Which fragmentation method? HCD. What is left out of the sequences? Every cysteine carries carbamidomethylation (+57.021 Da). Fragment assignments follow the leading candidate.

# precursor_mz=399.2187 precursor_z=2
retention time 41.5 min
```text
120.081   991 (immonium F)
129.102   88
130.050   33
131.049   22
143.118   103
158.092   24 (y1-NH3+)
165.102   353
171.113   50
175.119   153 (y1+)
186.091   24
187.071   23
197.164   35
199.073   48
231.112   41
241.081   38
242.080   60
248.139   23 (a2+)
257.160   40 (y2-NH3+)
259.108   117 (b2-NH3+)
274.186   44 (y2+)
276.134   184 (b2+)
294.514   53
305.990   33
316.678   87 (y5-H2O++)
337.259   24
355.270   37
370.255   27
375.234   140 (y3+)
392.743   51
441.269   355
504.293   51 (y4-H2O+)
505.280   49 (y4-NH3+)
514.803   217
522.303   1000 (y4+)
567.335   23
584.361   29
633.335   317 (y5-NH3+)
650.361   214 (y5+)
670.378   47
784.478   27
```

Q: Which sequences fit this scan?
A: FQFTVR
Certainty: 0.99